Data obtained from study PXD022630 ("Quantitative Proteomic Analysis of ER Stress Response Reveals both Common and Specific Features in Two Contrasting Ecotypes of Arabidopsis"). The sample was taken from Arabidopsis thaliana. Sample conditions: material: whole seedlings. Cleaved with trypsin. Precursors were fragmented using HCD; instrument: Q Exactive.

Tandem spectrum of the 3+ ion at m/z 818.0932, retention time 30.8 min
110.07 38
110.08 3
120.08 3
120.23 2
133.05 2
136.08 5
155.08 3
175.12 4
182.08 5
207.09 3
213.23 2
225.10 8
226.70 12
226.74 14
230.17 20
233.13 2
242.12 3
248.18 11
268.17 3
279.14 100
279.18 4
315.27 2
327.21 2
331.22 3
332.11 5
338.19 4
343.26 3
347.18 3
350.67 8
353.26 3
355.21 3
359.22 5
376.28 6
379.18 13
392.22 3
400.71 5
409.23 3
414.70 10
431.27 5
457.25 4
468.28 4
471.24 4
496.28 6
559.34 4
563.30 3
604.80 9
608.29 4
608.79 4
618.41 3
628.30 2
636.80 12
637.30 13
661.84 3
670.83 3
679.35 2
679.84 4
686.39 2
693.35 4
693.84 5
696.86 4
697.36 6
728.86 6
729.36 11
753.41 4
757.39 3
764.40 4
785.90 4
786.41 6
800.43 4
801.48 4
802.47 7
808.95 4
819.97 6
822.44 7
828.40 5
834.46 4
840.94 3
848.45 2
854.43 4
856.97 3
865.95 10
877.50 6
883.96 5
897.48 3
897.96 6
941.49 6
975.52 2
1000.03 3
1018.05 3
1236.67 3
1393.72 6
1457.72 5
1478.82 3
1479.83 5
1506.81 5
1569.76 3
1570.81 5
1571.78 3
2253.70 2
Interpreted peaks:
- H immonium, 110.07
- C(cam) immonium, 133.05
- Y immonium, 136.08
- int. PG, 155.08
- y1, 182.08
- int. HS-18, 207.09
- int. HS, 225.10
- whole tag, 230.17
- int. SPG, 242.12
- int. PGL, 268.17
- y2, 279.14
- a1, 331.22
- int. C[+57.0215]NG, 332.11
- int. LHS, 338.19
- b4^2, 350.67
- int. SPGL, 355.21
- b1, 359.22
- b5^2, 379.18
- y3, 392.22
- int. ALHS, 409.23
- b6^2, 414.70
- a2, 468.28
- b7^2, 471.24
- b2, 496.28
- b9^2, 608.29
- b9^2 isotope, 608.79
- b10^2, 636.80
- b10^2 isotope, 637.30
- b11^2, 693.35
- b11^2 isotope, 693.84
- b12^2, 728.86
- b12^2 isotope, 729.36
- b6-64, 764.40
- b6, 828.40
- y16^2, 848.45
- b7, 941.49
- b13, 1569.76
Leading candidate: [+229.1629]-EHGM[+15.9949]GAIC[+57.0215]NGIALHSPGLIPY (very strong)
Modifications: a TMT 6/10/11-plex tag on the N-terminus, oxidation on M4 and carbamidomethylation on C8; Chemical formula: C105[13C]4H171N28[15N]O31S2; Precursor error: +13.7 ppm; Matched intensity: 55%; Cleavages seen: 14 of 20; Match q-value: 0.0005; Observed mass: 2451.258 Da; Cleavage: one end was not made by the enzyme; Order not fixed by the main ion series: G3-M4, C8-N9, H14-L18